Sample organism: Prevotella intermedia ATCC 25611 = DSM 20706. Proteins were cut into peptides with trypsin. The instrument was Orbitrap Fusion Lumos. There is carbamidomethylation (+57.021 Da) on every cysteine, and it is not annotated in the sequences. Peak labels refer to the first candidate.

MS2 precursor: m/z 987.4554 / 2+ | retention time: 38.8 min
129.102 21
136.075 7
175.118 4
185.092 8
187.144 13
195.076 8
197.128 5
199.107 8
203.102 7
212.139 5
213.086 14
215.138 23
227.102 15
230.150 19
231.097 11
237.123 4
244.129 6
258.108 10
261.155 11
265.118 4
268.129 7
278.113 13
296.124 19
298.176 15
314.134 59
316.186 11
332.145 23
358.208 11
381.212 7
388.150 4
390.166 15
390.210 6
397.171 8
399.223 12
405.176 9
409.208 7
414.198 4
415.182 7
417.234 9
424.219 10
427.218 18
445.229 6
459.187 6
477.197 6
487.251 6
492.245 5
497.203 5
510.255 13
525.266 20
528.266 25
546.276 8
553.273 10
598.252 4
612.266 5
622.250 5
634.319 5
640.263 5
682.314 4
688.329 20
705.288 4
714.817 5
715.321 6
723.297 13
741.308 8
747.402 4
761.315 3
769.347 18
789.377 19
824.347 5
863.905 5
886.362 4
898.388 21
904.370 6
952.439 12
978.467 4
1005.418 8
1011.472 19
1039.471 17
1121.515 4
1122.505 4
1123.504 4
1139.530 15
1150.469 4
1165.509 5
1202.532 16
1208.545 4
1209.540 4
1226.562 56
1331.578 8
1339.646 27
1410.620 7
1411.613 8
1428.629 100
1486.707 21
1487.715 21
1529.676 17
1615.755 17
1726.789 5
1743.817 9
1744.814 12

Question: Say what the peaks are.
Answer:
m/z 261.155: y2
m/z 424.219: y3
m/z 525.266: y4
m/z 688.329: y5
m/z 789.377: y6
m/z 952.439: y7
m/z 1039.471: y8
m/z 1202.532: y9
m/z 1331.578: y10
m/z 1428.629: y11
m/z 714.817: y11++
m/z 1529.676: y12
m/z 1743.817: y14
m/z 231.097: b2
m/z 332.145: b3
m/z 445.229: b4
m/z 546.276: b5
m/z 129.102: y1-H2O
m/z 244.129: y2-NH3
m/z 1410.620: y11-H2O
m/z 1411.613: y11-NH3
m/z 1726.789: y14-NH3
m/z 213.086: b2-H2O
m/z 314.134: b3-H2O
m/z 427.218: b4-H2O
m/z 528.266: b5-H2O
m/z 203.102: a2
m/z 417.234: a4
m/z 187.144: int TL-CO
m/z 197.128: int TL-H2O
m/z 199.107: int TP
m/z 215.138: int TL
m/z 227.102: int PE
m/z 237.123: int YT-CO
m/z 265.118: int YT
m/z 278.113: int YN
m/z 298.176: int TTL-H2O
m/z 316.186: int TTL
m/z 390.166: int PEY
m/z 477.197: int PEYS
m/z 640.263: int PEYSY
m/z 741.308: int PEYSYT
m/z 136.075: imm Y
m/z 715.321: y11++ iso1
m/z 1744.814: y14 iso1

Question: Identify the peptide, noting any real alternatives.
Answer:
1) ETTLTPEYSYTYTYNK (confidence 0.99)
Likely also present: TKQEFLSQIESEYTNR (2+), giving y1 175.118, b2 230.150, b3 358.208, y3 390.210, b4 487.251, y4 553.273, b5 634.319, y5 682.314, b6 747.402, y6 769.347, y7 898.388, y8 1011.472, y9 1139.530, y10 1226.562, y11 1339.646, y12 1486.707, y13 1615.755